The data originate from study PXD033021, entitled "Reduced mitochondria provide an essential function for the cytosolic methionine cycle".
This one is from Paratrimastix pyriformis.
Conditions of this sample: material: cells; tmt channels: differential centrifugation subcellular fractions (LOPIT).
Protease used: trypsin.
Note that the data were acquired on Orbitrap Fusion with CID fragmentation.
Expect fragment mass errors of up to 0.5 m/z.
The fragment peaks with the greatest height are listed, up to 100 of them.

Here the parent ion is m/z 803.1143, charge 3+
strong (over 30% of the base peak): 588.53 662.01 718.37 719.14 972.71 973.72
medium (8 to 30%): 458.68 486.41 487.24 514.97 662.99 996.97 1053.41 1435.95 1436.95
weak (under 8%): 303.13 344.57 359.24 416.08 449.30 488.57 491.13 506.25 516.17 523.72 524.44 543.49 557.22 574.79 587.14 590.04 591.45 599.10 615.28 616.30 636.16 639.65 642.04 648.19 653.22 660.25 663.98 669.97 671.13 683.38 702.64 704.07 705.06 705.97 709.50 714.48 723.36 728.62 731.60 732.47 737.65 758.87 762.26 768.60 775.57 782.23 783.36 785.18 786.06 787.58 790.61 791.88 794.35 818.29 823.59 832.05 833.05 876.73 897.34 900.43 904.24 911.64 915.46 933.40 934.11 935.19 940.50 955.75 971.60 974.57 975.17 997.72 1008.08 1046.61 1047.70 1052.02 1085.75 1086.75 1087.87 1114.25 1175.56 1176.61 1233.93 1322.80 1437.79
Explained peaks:
mz,ion
662.01,b10^2+
972.71,y8
588.53,b9^2+
973.72,y8 iso1
718.37,b11^2+
487.24,y4 or y8^2+
996.97,b16^2+
1053.41,b17^2+
1435.95,b11
1436.95,b11 iso1
506.25,b2
1085.75,y9
1322.80,b10
1175.56,b9
1046.61,b8
731.60,b5
303.13,y2
543.49,y9^2+
1047.70,b8 iso1
Possible sequences:
  [+229.1629]-EFPGATTLEFIPLFQALQR - 0.99
Modified residues: a TMT 6/10/11-plex tag on the N-terminus; Chemical formula: C111[13C]4H176N25[15N]O30; Share of listed intensity explained: 60%; Bond coverage: 8 of 18; From protein: EF-hand domain-containing protein (PAPYR_5839, A0ABQ8UKG3); Residues: 201-219; Organism: Paratrimastix pyriformis